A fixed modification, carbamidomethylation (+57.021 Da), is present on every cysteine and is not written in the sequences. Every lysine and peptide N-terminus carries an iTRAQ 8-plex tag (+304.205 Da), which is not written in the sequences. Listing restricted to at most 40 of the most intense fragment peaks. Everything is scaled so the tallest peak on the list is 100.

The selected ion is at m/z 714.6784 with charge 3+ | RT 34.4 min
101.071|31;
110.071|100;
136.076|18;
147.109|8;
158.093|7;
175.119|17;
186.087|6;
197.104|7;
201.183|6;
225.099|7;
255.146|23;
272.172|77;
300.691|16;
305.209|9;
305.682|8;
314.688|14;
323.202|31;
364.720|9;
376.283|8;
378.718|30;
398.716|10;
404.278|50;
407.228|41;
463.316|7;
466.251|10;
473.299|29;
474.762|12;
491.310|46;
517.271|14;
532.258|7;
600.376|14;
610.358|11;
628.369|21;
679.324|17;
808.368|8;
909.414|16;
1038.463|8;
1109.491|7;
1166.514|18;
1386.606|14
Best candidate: VSHQGYGAETEFMEPR 99%
Calculated mass: 2141.0155 Da
Backbone bonds with an ion: 14 of 15
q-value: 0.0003
Peak assignments: 175.119 y1; 272.172 y2; 532.258 y4; 679.324 y5; 808.368 y6; 909.414 y7; 1038.463 y8; 1109.491 y9; 1166.514 y10; 1386.606 y12; 404.278 b1; 491.310 b2; 628.369 b3; 314.688 b3 2+; 378.718 b4 2+; 407.228 b5 2+; 517.271 b7 2+; 158.093 y1-NH3; 255.146 y2-NH3; 473.299 b2-H2O; 610.358 b3-H2O; 305.682 b3-H2O 2+; 398.716 b5-NH3 2+; 376.283 a1; 463.316 a2; 600.376 a3; 186.087 int QG; 197.104 int SH-CO; 225.099 int SH; 101.071 Q immonium; 110.071 H immonium; 136.076 Y immonium

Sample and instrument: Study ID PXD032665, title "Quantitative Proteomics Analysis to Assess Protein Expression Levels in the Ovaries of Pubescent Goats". Source species: Capra hircus. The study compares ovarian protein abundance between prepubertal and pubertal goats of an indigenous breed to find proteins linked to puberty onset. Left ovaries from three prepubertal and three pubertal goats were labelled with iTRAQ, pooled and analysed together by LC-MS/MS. Conditions of this sample: strain: Anhui white goat; material: ovary; itraq mix: prepubertal and pubertal ovaries. The digestion used trypsin. Instrument for these spectra: Q Exactive HF.